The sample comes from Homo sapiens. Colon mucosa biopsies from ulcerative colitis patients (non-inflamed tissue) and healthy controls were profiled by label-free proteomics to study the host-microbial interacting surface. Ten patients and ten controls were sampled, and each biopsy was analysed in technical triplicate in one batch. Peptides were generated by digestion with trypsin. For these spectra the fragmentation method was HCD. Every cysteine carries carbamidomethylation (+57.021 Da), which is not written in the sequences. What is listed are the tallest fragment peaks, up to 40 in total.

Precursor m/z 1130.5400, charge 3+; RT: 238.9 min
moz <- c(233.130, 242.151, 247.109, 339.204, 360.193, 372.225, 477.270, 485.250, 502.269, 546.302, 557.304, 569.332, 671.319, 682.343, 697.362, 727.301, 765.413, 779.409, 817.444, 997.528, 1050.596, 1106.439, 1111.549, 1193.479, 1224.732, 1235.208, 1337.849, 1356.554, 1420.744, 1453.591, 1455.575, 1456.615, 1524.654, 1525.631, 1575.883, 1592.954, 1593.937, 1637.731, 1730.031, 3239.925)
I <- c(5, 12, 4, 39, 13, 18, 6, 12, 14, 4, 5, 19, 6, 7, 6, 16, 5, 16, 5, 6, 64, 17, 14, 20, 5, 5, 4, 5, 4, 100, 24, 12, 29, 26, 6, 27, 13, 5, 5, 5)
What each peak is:
y3+ +YFR: 485.250
y5+ +GE: 671.319
y9+: 1106.439
y10+ +S: 1193.479
y11+ +Y: 1356.554
y12+ +P: 1453.591
y12++: 727.301
y13+ +A: 1524.654
y14+ +L: 1637.731
b4+: 477.270
b2-H2O+: 247.109
b3-H2O+: 360.193
b8-H2O+: 817.444
PLQ internal: 339.204
PLQY internal: 502.269
Top hit: YTIVVSATASDAAPLQYLAPYSGCSMGEYFR picked at isotope +1, 0.90
Formula: C152H226N36O48S2; Bond coverage: 9 of 30; Protein's organism: Homo sapiens; Observed mass: 3388.598 Da (M+1 peak)